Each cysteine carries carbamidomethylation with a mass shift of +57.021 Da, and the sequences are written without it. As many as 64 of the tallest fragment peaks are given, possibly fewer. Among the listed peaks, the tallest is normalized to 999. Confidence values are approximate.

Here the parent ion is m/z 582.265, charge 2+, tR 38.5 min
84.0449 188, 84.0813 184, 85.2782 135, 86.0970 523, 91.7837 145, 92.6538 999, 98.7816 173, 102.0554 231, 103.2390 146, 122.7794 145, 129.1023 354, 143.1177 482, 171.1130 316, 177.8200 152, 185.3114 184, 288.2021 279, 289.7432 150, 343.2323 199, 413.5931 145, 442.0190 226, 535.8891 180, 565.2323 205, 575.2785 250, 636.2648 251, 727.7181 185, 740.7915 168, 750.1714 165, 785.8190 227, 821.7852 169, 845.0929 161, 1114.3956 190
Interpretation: GLEEVAEECK [90%]
Elemental formula: C47H78N12O20S
Species: Sparus aurata
Identified fragments: [(84.04, "immonium E-H2O"), (84.08, "immonium K-NH3"), (86.10, "immonium L/I"), (102.06, "immonium E"), (129.10, "y1-H2O+"), (143.12, "a2+"), (171.11, "b2+"), (565.23, "y4+"), (636.26, "y5+")]

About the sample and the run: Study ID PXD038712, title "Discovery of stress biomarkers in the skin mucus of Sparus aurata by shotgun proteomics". The biological material was derived from Sparus aurata. Conditions of this sample: material: skin mucus; treatment: hypoxia. The proteins had been digested by trypsin. The mass spectrometer was Q Exactive.